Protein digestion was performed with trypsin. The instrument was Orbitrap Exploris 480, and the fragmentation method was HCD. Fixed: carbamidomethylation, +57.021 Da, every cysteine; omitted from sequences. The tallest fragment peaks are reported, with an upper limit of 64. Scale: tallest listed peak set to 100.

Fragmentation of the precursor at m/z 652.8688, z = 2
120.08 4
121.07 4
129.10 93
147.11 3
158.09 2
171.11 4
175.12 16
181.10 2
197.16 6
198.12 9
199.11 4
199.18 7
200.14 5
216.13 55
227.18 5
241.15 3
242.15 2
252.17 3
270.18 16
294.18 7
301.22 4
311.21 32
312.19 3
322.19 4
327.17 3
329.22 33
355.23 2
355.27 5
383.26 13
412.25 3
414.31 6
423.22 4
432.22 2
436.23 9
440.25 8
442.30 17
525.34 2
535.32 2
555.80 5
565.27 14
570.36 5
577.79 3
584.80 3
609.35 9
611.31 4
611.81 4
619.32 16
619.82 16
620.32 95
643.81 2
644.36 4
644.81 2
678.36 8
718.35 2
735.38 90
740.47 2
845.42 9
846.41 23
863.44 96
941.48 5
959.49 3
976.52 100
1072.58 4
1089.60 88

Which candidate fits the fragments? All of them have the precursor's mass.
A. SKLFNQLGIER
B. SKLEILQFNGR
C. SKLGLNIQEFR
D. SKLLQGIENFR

Answer: D (SKLLQGIENFR). b and y ion matches: 7 for A, 6 for B, 7 for C and 16 for D.

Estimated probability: 0.99
Peak labels:
976.52  y8
863.44  y7
735.38  y6
1089.60  y9
216.13  b2
329.22  b3
311.21  b3-H2O
846.41  y7-NH3
442.30  b4
175.12  y1
565.27  y4
845.42  y7-H2O
198.12  b2-H2O
436.23  y3
609.35  y10²⁺
678.36  y5
199.18  int. LL-CO
414.31  a4
355.27  int. KLL
570.36  b5
227.18  int. LL
322.19  y2
171.11  int. GI
423.22  y7-H2O²⁺
1072.58  y9-NH3
120.08  Imm-F
644.36  precursor-NH3²⁺
199.11  b2-NH3
301.22  a3
959.49  y8-NH3
412.25  int. LLQG
312.19  b3-NH3
718.35  y6-NH3
158.09  y1-NH3
242.15  int. LQ
740.47  b7
432.22  y7²⁺
355.23  int. LLQ